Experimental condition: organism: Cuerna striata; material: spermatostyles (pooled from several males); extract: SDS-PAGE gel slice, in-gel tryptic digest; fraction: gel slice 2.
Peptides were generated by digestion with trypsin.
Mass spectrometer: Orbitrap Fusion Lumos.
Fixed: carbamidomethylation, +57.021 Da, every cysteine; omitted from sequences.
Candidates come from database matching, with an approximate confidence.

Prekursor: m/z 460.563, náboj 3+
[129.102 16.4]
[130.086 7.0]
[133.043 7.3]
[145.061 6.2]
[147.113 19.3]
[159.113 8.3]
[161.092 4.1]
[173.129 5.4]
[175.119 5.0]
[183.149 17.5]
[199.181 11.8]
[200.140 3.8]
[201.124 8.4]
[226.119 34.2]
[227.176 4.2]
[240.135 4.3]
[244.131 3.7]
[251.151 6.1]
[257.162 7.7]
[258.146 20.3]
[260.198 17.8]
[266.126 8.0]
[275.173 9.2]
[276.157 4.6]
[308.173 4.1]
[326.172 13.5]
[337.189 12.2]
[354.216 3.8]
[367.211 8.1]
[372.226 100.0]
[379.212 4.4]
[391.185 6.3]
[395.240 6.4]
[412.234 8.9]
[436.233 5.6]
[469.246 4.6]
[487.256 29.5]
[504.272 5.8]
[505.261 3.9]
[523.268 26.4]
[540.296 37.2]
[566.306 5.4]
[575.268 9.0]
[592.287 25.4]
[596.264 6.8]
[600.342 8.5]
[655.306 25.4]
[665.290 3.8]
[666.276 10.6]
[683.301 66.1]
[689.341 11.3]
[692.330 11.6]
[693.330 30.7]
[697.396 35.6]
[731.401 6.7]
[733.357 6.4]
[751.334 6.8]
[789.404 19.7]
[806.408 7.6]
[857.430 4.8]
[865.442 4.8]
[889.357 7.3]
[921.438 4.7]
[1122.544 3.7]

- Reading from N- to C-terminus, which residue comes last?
  Lysine, written K.

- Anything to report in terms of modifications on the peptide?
  No modifications to list.

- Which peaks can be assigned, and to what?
  129.102 [y1-H2O], 130.086 [y1-NH3], 133.043 [immonium C(cam)], 145.061 [b2], 147.113 [y1], 226.119 [int. PQ], 240.135 [b3-H2O], 244.131 [y4++], 251.151 [int. LH], 257.162 [y2-H2O], 258.146 [b3], 266.126 [int. HQ], 275.173 [y2], 308.173 [int. GLH], 326.172 [int. PID], 354.216 [y3-H2O], 372.226 [y3], 379.212 [int. LHQ], 436.233 [int. GLHQ], 469.246 [y4-H2O], 487.256 [y4], 505.261 [b5-H2O], 523.268 [b5], 600.342 [y5], 655.306 [a6], 665.290 [b6-H2O], 666.276 [b6-NH3], 683.301 [b6], 697.396 [y6], 857.430 [y7], 1122.544 [y9]

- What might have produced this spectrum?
  SGLHQCPIDPQK
P(correct): 0.99

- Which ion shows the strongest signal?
  The peak at m/z 372.226 belongs to y3, i.e. the last 3 residues (PQK), charge 1+.

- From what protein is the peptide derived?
  DUF4795 domain-containing protein (g.27942, A0A1B6GVF0, Cuerna arida), residues 81 to 92.